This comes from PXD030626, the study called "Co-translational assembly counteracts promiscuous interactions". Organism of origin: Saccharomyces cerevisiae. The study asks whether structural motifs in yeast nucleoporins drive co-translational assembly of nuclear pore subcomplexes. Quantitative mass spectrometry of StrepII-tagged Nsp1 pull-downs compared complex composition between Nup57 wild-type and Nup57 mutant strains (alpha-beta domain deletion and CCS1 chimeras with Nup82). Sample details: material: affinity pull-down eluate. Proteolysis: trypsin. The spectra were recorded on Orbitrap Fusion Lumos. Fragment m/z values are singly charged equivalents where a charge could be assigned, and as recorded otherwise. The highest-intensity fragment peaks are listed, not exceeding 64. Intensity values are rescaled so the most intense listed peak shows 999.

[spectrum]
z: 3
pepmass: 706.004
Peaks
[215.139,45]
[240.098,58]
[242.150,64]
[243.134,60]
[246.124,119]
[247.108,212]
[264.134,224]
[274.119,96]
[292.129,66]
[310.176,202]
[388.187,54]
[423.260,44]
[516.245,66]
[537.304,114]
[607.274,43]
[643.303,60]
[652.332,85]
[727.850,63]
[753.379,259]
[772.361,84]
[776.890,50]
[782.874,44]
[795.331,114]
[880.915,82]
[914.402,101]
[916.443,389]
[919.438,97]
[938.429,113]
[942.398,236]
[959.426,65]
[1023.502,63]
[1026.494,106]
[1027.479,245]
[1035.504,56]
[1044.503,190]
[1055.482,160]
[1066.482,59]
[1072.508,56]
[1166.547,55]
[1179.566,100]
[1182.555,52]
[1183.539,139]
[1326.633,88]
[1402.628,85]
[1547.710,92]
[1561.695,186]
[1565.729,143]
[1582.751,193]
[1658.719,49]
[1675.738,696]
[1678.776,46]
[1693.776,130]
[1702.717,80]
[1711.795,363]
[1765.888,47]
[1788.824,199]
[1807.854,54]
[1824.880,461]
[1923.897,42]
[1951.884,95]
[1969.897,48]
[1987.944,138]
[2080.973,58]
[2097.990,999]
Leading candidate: unknown